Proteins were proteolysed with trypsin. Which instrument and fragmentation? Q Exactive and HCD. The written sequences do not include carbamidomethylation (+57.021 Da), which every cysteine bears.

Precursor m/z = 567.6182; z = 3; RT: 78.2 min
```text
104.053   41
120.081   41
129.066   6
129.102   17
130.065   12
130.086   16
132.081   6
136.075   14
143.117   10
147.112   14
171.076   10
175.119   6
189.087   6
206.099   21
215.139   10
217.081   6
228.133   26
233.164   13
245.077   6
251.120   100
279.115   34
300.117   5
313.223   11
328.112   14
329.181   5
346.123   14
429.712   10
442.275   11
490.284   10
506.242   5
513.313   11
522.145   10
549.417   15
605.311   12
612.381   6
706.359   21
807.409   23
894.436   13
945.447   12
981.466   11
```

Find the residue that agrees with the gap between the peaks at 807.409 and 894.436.
The gap is 87.027, which matches serine (S), residue mass 87.032.

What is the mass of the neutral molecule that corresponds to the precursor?
1699.833 Da. Working: subtract the proton mass 1.00728 from the m/z, then multiply by 3.

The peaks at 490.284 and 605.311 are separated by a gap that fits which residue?
Measured gap 115.027 versus residue mass 115.027: a match to aspartate (D).

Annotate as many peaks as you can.
104.053 immonium M
120.081 immonium F
129.102 y1-H2O
130.086 y1-NH3
147.112 y1
171.076 internal TS-H2O
189.087 internal TS
215.139 internal LT
217.081 internal TD
228.133 internal IGG
245.077 internal DE
251.120 a2
279.115 b2
328.112 internal TDE-H2O
329.181 internal GGLT
346.123 internal TDE
490.284 y4
506.242 b5
605.311 y5
706.359 y6
807.409 b8
894.436 b9
981.466 y9

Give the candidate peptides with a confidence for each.
MFIGGLTSSTTDETLK, probability 99%

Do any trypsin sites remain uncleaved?
No missed sites.